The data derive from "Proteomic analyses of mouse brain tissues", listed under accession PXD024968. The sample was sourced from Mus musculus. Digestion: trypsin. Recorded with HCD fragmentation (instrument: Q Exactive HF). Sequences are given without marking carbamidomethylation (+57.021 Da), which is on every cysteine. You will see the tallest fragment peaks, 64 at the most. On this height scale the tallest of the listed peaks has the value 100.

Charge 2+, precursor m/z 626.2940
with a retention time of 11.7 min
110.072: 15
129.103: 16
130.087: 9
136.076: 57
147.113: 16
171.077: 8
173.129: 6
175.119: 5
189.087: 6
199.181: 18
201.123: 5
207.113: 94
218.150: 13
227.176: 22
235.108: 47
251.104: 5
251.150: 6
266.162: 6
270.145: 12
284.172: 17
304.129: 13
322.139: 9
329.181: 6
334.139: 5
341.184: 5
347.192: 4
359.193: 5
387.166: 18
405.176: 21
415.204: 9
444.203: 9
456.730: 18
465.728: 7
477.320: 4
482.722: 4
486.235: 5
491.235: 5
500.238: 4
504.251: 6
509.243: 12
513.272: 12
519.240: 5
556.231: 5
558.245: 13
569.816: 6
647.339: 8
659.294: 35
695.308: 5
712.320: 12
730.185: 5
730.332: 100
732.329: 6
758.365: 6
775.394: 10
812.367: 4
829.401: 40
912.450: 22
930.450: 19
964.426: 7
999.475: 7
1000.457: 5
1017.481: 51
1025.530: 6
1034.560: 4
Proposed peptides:
#1 AYSTVATNCHK (99%)
Modified residues: only the fixed ones; Calculated monoisotopic mass: 1250.5714 Da; Mass error: +1.7 ppm; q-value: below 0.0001; Protein: Titin (Ttn, A2ASS6); Position in protein: 23786-23796; Taxon: Mus musculus; Precursor neutral mass: 1250.573 Da; Residues the ladder does not order: A1-Y2
Annotated peaks:
- y6, 730.332
- a2, 207.113
- immonium Y, 136.076
- y9, 1017.481
- b2, 235.108
- y7, 829.401
- y5, 659.294
- b4-H2O, 405.176
- y8, 930.450
- y2, 284.172
- y1, 147.113
- y1-H2O, 129.103
- immonium H, 110.072
- y4, 558.245
- b3-H2O, 304.129
- y9^2, 509.243
- y6-H2O, 712.320
- y1-NH3, 130.087
- y7^2, 415.204
- y3, 444.203
- b3, 322.139
- int(ST-H2O), 171.077
- y9-H2O, 999.475
- y8^2, 465.728
- int(TV-CO), 173.129
- y2-H2O, 266.162
- int(ST), 189.087
- b5-H2O, 504.251
- y9-NH3, 1000.457
- int(TV), 201.123
- int(YS), 251.104
- int(STVA), 359.193
- y7-NH3, 812.367
- y9-H2O^2, 500.238
Further peaks fit a co-eluting peptide: ILIHQKGDEAK, charge 2, m/z 626.36; its peaks: y2 218.150, b2 227.176, y3 347.192, b4 477.320, y5 519.240, y6 647.339, y7 775.394, y8 912.450, b9 1034.560